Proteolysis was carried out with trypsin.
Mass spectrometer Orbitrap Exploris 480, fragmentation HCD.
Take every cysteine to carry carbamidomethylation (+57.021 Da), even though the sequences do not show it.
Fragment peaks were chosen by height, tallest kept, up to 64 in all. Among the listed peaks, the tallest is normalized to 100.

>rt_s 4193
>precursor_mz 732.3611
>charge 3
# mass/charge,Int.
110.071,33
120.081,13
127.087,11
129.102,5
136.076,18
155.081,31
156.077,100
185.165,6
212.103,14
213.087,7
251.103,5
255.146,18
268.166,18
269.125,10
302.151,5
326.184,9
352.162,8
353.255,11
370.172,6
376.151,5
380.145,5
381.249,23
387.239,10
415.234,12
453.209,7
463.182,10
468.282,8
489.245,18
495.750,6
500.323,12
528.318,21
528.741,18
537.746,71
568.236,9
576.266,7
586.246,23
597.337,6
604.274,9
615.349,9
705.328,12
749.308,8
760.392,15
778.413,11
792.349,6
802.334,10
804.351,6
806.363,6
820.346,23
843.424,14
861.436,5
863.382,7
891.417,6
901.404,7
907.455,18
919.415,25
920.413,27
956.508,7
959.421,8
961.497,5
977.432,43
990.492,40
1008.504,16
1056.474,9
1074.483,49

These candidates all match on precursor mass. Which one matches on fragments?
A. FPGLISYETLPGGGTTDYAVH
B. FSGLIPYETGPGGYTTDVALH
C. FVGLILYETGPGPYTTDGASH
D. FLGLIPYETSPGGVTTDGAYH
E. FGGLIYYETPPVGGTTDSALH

Choice A (FPGLISYETLPGGGTTDYAVH).

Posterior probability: 0.99
Peaks accounted for: 156.077 (y1), 255.146 (y2), 326.184 (y3), 489.245 (y4), 604.274 (y5), 806.363 (y7), 863.382 (y8), 920.413 (y9), 977.432 (y10), 1074.483 (y11), 537.746 (y11^2), 302.151 (b3), 415.234 (b4), 528.318 (b5), 615.349 (b6), 778.413 (b7), 907.455 (b8), 1008.504 (b9), 959.421 (y10-H2O), 1056.474 (y11-H2O), 528.741 (y11-H2O^2), 597.337 (b6-H2O), 990.492 (b9-H2O), 387.239 (a4), 500.323 (a5), 127.087 (int(PG-CO)), 155.081 (int(PG)), 212.103 (int(PGG)), 251.103 (int(SY)), 268.166 (int(PGL)), 269.125 (int(PGGG)), 370.172 (int(PGGGT)), 380.145 (int(SYE)), 381.249 (int(PGLI)), 468.282 (int(PGLIS)), 110.071 (immonium H), 120.081 (immonium F), 136.076 (immonium Y)